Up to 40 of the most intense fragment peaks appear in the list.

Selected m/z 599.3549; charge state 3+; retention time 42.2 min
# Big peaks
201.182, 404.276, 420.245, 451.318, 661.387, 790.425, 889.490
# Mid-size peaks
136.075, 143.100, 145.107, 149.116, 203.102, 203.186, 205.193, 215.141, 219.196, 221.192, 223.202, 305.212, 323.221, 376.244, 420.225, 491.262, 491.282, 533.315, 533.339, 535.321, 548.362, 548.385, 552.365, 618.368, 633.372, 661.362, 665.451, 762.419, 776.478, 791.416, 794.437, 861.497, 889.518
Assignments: y1 +K[+304.2054] at 451.32, y2 +T at 552.37, y3 +L at 665.45, b1 +[+304.2054]-D at 420.25, b2 +L at 533.32, b3 +Q at 661.39, b4 +E at 790.43, b5 +V at 889.49, y4-H2O at 776.48, a5 at 861.50, int. LT at 215.14, tag ion at 305.21
Leading candidate: [+304.2054]-DLQEVIELTK[+304.2054]
Certainty: firm, 99%
Calculated mass: 1795.0552 Da; Share of listed intensity explained: 47%; Cleavages seen: 8 of 9; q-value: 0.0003; Protein: Survival of motor neuron-related-splicing factor 30 (SMNDC1, A0ABI7VYE2); Observed mass: 1795.043 Da; Residues the ladder does not order: I6-E7

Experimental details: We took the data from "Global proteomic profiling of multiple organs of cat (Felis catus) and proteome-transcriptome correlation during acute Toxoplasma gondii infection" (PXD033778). The origin of the sample is Felis catus. The digest was prepared with trypsin. MS used: TripleTOF 5600.